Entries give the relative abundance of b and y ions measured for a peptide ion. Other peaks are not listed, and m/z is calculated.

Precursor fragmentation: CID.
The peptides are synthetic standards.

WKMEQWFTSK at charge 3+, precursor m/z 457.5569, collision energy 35
147.113; 13 (y1)
158.094; 43 (b2^2+)
168.100; 1 (y3^2+)
223.615; 3 (b3^2+)
234.145; 31 (y2)
241.634; 66 (y4^2+)
288.136; 22 (b4^2+)
315.182; 25 (b2)
335.193; 418 (y3)
352.165; 161 (b5^2+)
398.703; 43 (y6^2+)
445.205; 143 (b6^2+)
446.222; 1000 (b3)
463.224; 7 (y7^2+)
482.261; 529 (y4)
518.739; 54 (b7^2+)
528.745; 48 (y8^2+)
569.263; 14 (b8^2+)
575.265; 56 (b4)
592.792; 290 (y9^2+)
612.779; 30 (b9^2+)
668.340; 391 (y5)
703.323; 82 (b5)
796.399; 10 (y6)
889.403; 22 (b6)
925.441; 5 (y7)
1036.471; 2 (b7)
1056.482; 2 (y8)

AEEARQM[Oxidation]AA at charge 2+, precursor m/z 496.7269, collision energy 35
161.092; 41 (y2)
201.087; 31 (b2)
279.138; 3 (b5^2+)
308.127; 5 (y3)
330.130; 10 (b3)
332.166; 17 (y6^2+)
343.167; 12 (b6^2+)
396.687; 28 (y7^2+)
401.167; 31 (b4)
416.685; 144 (b7^2+)
436.186; 9 (y4)
452.203; 1000 (b8^2+)
461.208; 49 (y8^2+)
557.268; 8 (b5)
592.287; 34 (y5)
663.324; 39 (y6)
685.326; 24 (b6)
832.362; 82 (b7)
903.399; 15 (b8)

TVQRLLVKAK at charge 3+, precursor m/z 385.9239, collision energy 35
147.113; 4 (y1)
201.123; 78 (b2)
218.150; 6 (y2)
223.160; 4 (y4^2+)
243.145; 5 (b4^2+)
279.702; 4 (y5^2+)
299.687; 15 (b5^2+)
329.182; 4 (b3)
336.244; 2 (y6^2+)
346.245; 15 (y3)
356.229; 23 (b6^2+)
405.763; 15 (b7^2+)
414.295; 36 (y7^2+)
445.313; 91 (y4)
469.811; 207 (b8^2+)
478.324; 1000 (y8^2+)
485.283; 10 (b4)
505.329; 11 (b9^2+)
527.858; 80 (y9^2+)
558.397; 20 (y5)
598.367; 19 (b5)
671.481; 2 (y6)
711.451; 6 (b6)
810.520; 6 (b7)
827.583; 2 (y7)
938.615; 1 (b8)

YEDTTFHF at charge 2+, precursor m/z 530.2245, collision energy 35
166.086; 8 (y1)
276.134; 9 (y4^2+)
293.113; 308 (b2)
303.145; 25 (y2)
384.172; 6 (y6^2+)
408.140; 24 (b3)
447.685; 41 (b7^2+)
448.693; 14 (y7^2+)
450.214; 29 (y3)
509.188; 46 (b4)
551.261; 68 (y4)
610.235; 7 (b5)
652.309; 44 (y5)
757.304; 6 (b6)
767.336; 1000 (y6)
894.363; 15 (b7)
896.378; 48 (y7)

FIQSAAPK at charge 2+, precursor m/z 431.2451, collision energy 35
147.113; 1 (y1)
193.624; 1 (y4^2+)
261.160; 8 (b2)
389.218; 150 (b3)
473.272; 352 (y5)
476.250; 18 (b4)
547.287; 21 (b5)
601.330; 1000 (y6)
618.325; 71 (b6)
714.414; 46 (y7)
715.377; 25 (b7)

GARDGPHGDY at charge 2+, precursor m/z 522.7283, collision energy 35
182.081; 85 (y1)
285.167; 25 (b3)
297.108; 8 (y2)
323.135; 4 (y6^2+)
346.167; 456 (b7^2+)
354.130; 31 (y3)
374.678; 129 (b8^2+)
380.648; 8 (y7^2+)
400.194; 169 (b4)
432.191; 1000 (b9^2+)
457.215; 51 (b5)
458.699; 53 (y8^2+)
491.188; 186 (y4)
494.218; 18 (y9^2+)
554.268; 86 (b6)
588.241; 22 (y5)
645.263; 125 (y6)
691.327; 175 (b7)
748.349; 25 (b8)
760.290; 14 (y7)
863.375; 19 (b9)

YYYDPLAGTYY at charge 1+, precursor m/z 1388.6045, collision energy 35
446.192; 4 (y3)
490.197; 5 (b3)
503.214; 2 (y4)
574.251; 18 (y5)
605.224; 50 (b4)
687.335; 10 (y6)
702.277; 30 (b5)
784.388; 541 (y7)
815.361; 205 (b6)
886.398; 540 (b7)
899.415; 80 (y8)
943.420; 194 (b8)
1044.467; 792 (b9)
1062.478; 71 (y9)
1207.531; 1000 (b10)
1225.541; 25 (y10)

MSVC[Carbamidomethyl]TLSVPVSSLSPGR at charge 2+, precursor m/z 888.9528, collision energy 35
318.148; 2 (b3)
329.193; 57 (y3)
416.225; 44 (y4)
450.251; 4 (y9^2+)
529.309; 10 (y5)
543.301; 47 (y11^2+)
579.227; 9 (b5)
599.843; 6 (y12^2+)
616.341; 39 (y6)
692.311; 41 (b6)
703.373; 77 (y7)
730.382; 51 (y14^2+)
779.343; 18 (b7)
823.433; 27 (y16^2+)
878.411; 70 (b8)
899.495; 1000 (y9)
998.563; 140 (y10)
1074.532; 18 (b10)
1085.595; 199 (y11)
1161.564; 10 (b11)
1198.679; 43 (y12)
1248.596; 5 (b12)
1299.727; 30 (y13)
1361.680; 12 (b13)
1448.712; 34 (b14)
1459.757; 5 (y14)
1602.787; 13 (b16)

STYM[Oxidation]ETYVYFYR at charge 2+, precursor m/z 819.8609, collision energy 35
338.182; 190 (y2)
352.150; 20 (b3)
485.251; 313 (y3)
499.186; 57 (b4)
506.250; 9 (y7^2+)
570.772; 7 (y8^2+)
628.228; 103 (b5)
644.289; 73 (y9^2+)
648.314; 1000 (y4)
725.821; 757 (y10^2+)
729.276; 128 (b6)
747.382; 448 (y5)
776.345; 94 (y11^2+)
892.339; 93 (b7)
910.446; 380 (y6)
991.408; 299 (b8)
1011.493; 302 (y7)
1140.536; 293 (y8)
1154.471; 134 (b9)
1287.571; 122 (y9)
1301.539; 177 (b10)
1450.635; 36 (y10)
1464.603; 217 (b11)

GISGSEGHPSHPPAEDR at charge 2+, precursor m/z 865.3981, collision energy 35
290.146; 28 (y2)
315.166; 3 (b4)
402.198; 2 (b5)
455.207; 2 (b10^2+)
490.226; 6 (y4)
503.241; 35 (y9^2+)
531.241; 7 (b6)
571.771; 14 (y10^2+)
572.263; 14 (b12^2+)
587.278; 59 (y5)
588.262; 9 (b7)
600.281; 21 (y11^2+)
664.803; 21 (y12^2+)
684.331; 1000 (y6)
708.319; 21 (y13^2+)
725.321; 485 (b8)
736.829; 40 (y14^2+)
778.342; 12 (b16^2+)
780.345; 53 (y15^2+)
821.390; 102 (y7)
822.374; 64 (b9)
836.887; 13 (y16^2+)
908.422; 23 (y8)
909.406; 55 (b10)
1005.475; 777 (y9)
1046.465; 729 (b11)
1142.534; 24 (y10)
1143.518; 32 (b12)
1199.555; 54 (y11)
1240.571; 2 (b13)
1311.608; 6 (b14)
1328.598; 8 (y12)
1440.650; 50 (b15)
1555.677; 102 (b16)

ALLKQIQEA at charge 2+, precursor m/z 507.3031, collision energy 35
185.128; 123 (b2)
213.657; 4 (b4^2+)
219.098; 140 (y2)
277.687; 1 (b5^2+)
298.213; 93 (b3)
334.229; 7 (b6^2+)
347.156; 168 (y3)
358.701; 1 (y6^2+)
415.243; 111 (y7^2+)
426.307; 43 (b4)
460.240; 27 (y4)
462.779; 1000 (b8^2+)
471.785; 27 (y8^2+)
554.366; 63 (b5)
588.299; 75 (y5)
667.450; 441 (b6)
716.394; 191 (y6)
795.509; 782 (b7)
829.478; 292 (y7)
924.551; 18 (b8)
942.562; 1 (y8)

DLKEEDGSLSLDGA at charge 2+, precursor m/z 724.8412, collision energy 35
229.118; 27 (b2)
262.103; 411 (y3)
357.213; 140 (b3)
375.187; 328 (y4)
394.177; 13 (b7^2+)
462.219; 553 (y5)
486.256; 139 (b4)
494.235; 23 (b9^2+)
537.751; 52 (b10^2+)
575.304; 358 (y6)
594.293; 103 (b11^2+)
610.786; 199 (y12^2+)
615.298; 440 (b5)
651.807; 201 (b12^2+)
662.336; 210 (y7)
667.328; 368 (y13^2+)
680.317; 668 (b13^2+)
730.325; 134 (b6)
787.347; 110 (b7)
834.384; 296 (y9)
874.379; 396 (b8)
963.427; 106 (y10)
987.463; 1000 (b9)
1074.495; 559 (b10)
1092.469; 310 (y11)
1187.579; 934 (b11)
1220.564; 129 (y12)
1302.606; 45 (b12)
1359.627; 3 (b13)

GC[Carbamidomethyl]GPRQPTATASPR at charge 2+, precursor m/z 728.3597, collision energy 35
218.059; 2 (b2)
272.172; 123 (y2)
275.081; 13 (b3)
352.190; 13 (y7^2+)
359.204; 70 (y3)
372.134; 8 (b4)
377.177; 6 (b7^2+)
427.701; 9 (b8^2+)
430.241; 91 (y4)
528.235; 245 (b5)
531.289; 158 (y5)
542.797; 16 (y10^2+)
549.261; 42 (b11^2+)
591.323; 143 (y11^2+)
592.777; 43 (b12^2+)
602.326; 162 (y6)
619.834; 304 (y12^2+)
641.304; 43 (b13^2+)
656.293; 210 (b6)
699.849; 104 (y13^2+)
703.373; 76 (y7)
753.346; 11 (b7)
800.426; 1000 (y8)
854.394; 47 (b8)
925.431; 108 (b9)
928.485; 397 (y9)
1026.479; 108 (b10)
1084.586; 2 (y10)
1097.516; 256 (b11)
1181.639; 14 (y11)
1184.548; 436 (b12)
1238.660; 2 (y12)
1281.600; 55 (b13)